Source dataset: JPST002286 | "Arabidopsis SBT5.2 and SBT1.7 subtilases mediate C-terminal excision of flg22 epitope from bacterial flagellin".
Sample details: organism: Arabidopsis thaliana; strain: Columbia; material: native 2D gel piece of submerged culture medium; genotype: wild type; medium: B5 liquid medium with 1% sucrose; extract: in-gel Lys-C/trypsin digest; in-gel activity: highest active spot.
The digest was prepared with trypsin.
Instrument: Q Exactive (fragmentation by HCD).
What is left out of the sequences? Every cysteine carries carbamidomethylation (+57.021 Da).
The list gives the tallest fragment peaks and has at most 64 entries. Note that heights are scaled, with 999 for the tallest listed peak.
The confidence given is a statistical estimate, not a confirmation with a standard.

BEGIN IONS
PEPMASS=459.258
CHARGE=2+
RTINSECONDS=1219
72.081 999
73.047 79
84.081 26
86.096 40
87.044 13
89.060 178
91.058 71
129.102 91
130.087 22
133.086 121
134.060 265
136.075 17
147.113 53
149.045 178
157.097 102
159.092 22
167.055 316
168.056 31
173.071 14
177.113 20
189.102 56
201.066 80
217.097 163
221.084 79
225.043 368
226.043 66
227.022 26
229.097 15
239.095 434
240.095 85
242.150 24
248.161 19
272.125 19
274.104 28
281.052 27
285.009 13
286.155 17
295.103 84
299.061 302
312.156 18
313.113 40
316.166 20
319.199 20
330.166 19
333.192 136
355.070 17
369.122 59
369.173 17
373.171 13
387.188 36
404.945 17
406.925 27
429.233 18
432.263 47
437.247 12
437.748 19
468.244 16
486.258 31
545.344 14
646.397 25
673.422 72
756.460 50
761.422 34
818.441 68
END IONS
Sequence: VGDTLVWK (confidence 99%)
Theoretical neutral mass: 916.5018 Da
Share of listed intensity explained: 35%
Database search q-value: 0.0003
Protein: Early nodulin-like protein 13 (ENODL13, Q8LC95)
Position in protein: 56-63
Fragment assignments: imm. V (72.081); y2 (333.192); b2 (157.097); a2 (129.102); y7 (818.441); y1 (147.113); y3 (432.263); imm. L/I (86.096); GDTL internal (387.188); y6 (761.422); b5 (486.258); GDT internal (274.104); imm. K-NH3 (84.081); y5 (646.397); imm. W (159.092); y1-NH3 (130.087); y2-NH3 (316.166); DTL internal (330.166); b3 (272.125); DTL-H2O internal (312.156); DTLV internal (429.233); b5-H2O (468.244); y4 (545.344); b4 (373.171)